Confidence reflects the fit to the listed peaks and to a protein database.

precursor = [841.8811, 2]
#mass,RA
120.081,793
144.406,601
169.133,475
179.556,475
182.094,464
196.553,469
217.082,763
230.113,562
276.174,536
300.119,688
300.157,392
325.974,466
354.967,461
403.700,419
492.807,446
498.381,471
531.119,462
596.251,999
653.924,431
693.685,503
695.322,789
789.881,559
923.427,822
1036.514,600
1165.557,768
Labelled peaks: 596.25 -> y(5) | 695.32 -> y(6) +V | 923.43 -> y(8) +DL | 1036.51 -> y(9) +L | 1165.56 -> y(10) +E | 217.08 -> b(2) +TD | 300.12 -> b(3)-H2O
Proposed sequence: TDTEAELDLVC[Carbamidomethyl]SMAK - probable
Calculated mass: 1681.7539 Da
Precursor mass error: -3.7 ppm
Explained intensity: 38%
Bonds covered: 6 of 14
Protein: C-1-tetrahydrofolate synthase, cytoplasmic (MTHFD1, A0A671XDP8)
Position in protein: 762-776
Neutral mass: 1681.748 Da

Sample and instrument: Sample organism: Sparus aurata. Experimental condition: material: liver; trial: overcrowding; time: 54 days. Enzymatic digestion was performed using trypsin. The instrument in this experiment was Q Exactive.